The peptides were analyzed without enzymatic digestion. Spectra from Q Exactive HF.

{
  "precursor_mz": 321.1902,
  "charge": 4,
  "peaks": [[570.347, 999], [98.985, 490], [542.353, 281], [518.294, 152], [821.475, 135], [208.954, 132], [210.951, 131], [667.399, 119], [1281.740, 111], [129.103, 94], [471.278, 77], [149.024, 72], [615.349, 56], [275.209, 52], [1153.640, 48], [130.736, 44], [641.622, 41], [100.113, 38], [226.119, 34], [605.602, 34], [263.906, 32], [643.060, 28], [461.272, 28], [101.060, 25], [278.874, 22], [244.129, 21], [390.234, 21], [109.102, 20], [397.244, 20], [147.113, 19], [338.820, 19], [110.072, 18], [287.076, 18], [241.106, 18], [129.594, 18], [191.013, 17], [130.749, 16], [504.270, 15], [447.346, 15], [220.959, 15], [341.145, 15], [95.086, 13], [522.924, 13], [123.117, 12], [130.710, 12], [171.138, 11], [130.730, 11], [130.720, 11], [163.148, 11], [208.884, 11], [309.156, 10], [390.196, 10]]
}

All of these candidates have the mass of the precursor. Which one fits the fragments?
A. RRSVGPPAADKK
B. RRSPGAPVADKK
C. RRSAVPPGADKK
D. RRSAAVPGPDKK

Answer C: RRSAVPPGADKK.

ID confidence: 0.99
Fragment matches: 147.113 (y1); 275.209 (y2); 390.234 (y3); 130.749 (y3³⁺); 461.272 (y4); 518.294 (y5); 615.349 (y6); 471.278 (b4); 570.347 (b5); 667.399 (b6); 821.475 (b8); 504.270 (b10²⁺); 129.103 (y1-H2O); 129.594 (y2-NH3²⁺); 542.353 (a5); 1281.740 (prec); 226.119 (internal PGA); 244.129 (internal DK); 341.145 (internal PGAD)